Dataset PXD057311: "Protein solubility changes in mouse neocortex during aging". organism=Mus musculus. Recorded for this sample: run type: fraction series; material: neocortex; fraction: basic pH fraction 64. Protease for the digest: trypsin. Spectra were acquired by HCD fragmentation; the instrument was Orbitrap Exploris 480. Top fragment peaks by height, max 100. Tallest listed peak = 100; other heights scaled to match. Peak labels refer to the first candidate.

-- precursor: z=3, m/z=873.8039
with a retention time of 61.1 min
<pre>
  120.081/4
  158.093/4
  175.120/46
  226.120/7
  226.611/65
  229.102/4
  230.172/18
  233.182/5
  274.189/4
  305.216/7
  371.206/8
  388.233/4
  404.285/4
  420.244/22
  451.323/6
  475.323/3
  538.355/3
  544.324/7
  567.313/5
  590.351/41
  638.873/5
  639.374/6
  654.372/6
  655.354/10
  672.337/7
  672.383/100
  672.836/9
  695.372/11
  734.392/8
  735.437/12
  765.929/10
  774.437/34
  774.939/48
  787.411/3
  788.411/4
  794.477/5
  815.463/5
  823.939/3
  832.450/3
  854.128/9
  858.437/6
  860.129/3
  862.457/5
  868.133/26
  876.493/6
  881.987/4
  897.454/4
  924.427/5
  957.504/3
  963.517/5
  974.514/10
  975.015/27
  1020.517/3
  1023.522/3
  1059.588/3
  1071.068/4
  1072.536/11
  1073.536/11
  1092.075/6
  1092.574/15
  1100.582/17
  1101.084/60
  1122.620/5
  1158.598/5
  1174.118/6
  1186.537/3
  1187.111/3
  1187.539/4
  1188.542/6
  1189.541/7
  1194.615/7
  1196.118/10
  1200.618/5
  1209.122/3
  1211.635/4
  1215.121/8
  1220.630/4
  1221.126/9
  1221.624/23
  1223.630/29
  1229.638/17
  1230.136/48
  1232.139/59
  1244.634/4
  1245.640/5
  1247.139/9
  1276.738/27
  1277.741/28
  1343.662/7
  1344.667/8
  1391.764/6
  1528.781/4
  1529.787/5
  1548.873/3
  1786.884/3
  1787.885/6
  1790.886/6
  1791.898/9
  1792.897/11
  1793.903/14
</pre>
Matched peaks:
175.120,y1 +R
274.189,y2 +V
388.233,y3 +N
544.324,y5 +GV
672.383,y6 +Q
787.411,y7 +D
1276.738,y9 +GK[TMTpro]
638.873,y9²⁺
1391.764,y10 +D
774.437,y11²⁺ +R
1100.582,y16²⁺
420.244,b1 +[TMTpro]-D
567.313,b2 +F
695.372,b3 +Q
858.437,b4 +Y
957.504,b5 +V
1072.536,b6 +D
1343.662,b8 +RD
672.337,b8²⁺
974.514,b11²⁺ +GK[TMTpro]D
158.093,y1-NH3
371.206,y3-NH3
655.354,y6-NH3
765.929,y11-NH3²⁺
1092.075,y16-NH3²⁺
868.133,prec-NH3³⁺
120.081,immonium F
305.216,whole tag
639.374,y9²⁺ isotope
672.836,b8²⁺ isotope
774.939,y11²⁺ isotope
1073.536,b6 isotope
1277.741,y9 isotope
1344.667,b8 isotope
Candidates:
1. [TMTpro]-DFQYVDRDGK[TMTpro]DQGVNVR, probability 0.99
Mods: a TMTpro tag on the N-terminus and a TMTpro tag on K10 | Calculated mass: 2618.3698 Da | Matched intensity: 43% | Cleavages seen: 14 of 16 | Neutral mass: 2618.390 Da